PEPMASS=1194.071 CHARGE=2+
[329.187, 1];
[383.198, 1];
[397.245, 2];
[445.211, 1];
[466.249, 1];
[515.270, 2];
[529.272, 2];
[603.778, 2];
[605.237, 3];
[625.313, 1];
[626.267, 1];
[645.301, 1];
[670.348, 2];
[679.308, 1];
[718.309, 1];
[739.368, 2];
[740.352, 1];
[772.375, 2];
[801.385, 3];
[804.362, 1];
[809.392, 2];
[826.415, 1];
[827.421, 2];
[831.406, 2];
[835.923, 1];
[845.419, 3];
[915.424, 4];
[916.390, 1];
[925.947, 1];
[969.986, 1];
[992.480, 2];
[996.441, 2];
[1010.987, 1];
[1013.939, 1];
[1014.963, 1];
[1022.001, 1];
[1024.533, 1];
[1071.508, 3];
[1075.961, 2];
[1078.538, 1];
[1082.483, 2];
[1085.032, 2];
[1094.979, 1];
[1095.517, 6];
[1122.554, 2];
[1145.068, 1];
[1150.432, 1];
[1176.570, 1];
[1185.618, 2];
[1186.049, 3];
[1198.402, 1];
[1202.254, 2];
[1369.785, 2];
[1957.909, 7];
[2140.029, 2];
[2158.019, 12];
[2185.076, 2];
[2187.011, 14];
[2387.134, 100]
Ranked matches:
1. TVPVWSSSPPTC(cam)EKIIC(cam)SQPN (90%)
Modified residues: carbamidomethylation on C12 and carbamidomethylation on C17; Theoretical neutral mass: 2386.1297 Da; Matched intensity: 64%; Bond coverage: 9 of 20; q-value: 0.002; Measured neutral mass: 2386.127 Da
Fragment annotation: 397.245 b4, 445.211 y4, 605.237 y5, 670.348 b6, 718.309 y6, 739.368 b7-H2O, 772.375 y13++, 826.415 b8-H2O, 831.406 y7, 1071.508 y9-NH3, 2140.029 b19-H2O, 2158.019 b19, 2187.011 y19, 2387.134 p

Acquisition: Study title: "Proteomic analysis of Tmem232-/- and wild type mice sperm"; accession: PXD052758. The sample was sourced from Mus musculus. Experimental condition: material: sperm from caudal epididymis; time: 8 weeks old; multiplexed genotypes: Tmem232 knockout and wild type. Proteins were subjected to digestion with trypsin. Mass spectrometer: timsTOF Pro. These are deconvoluted peaks, so an ion of higher charge, the precursor included, can appear at its 1+ m/z.